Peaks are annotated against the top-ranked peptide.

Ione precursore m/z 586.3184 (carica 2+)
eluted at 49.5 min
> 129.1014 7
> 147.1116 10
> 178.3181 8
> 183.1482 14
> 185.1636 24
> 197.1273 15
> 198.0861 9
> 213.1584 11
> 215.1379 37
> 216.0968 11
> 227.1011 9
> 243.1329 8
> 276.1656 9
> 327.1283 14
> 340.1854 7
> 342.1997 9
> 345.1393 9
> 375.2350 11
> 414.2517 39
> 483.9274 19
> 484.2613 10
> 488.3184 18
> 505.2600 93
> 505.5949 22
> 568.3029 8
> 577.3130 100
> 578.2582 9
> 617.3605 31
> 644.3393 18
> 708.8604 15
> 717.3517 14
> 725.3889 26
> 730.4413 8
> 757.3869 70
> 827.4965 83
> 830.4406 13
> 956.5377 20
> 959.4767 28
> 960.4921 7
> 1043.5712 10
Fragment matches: [(276.17, "y2 +TR"), (375.24, "y3 +V"), (488.32, "y4 +L"), (617.36, "y5 +E"), (730.44, "y6 +I"), (827.50, "y7 +P"), (414.25, "y7++"), (956.54, "y8 +E"), (1043.57, "y9 +S"), (216.10, "b2 +QS"), (345.14, "b3 +E"), (198.09, "b2-H2O"), (327.13, "b3-H2O"), (577.31, "prec-H2O++"), (185.16, "int LV-CO"), (213.16, "int LV"), (215.14, "int IE-CO"), (227.10, "int EP"), (243.13, "int IE"), (340.19, "int EPI"), (342.20, "int ELV")]
Best hit: QSEPIELVTR - near certain, 99%
Modifications: none
Chemical formula: C50H86N14O18
Calculated mass: 1170.6245 Da
Share of listed intensity explained: 54%
Cleavages seen: 8 of 9
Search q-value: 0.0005
Order not fixed by the main ion series: T9-R10

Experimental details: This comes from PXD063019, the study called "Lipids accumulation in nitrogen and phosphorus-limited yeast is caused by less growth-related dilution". Organisms in this study: Yarrowia lipolytica and Rhodotorula toruloides. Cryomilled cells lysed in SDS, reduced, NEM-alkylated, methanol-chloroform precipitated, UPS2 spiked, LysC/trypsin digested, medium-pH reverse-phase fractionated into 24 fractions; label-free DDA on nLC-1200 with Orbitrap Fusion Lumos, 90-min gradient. Sample conditions: strain: IFO0880; material: cells; method: label-free data-dependent acquisition, Orbitrap Fusion Lumos. Proteolysis was carried out with trypsin. How were the ions fragmented? By HCD.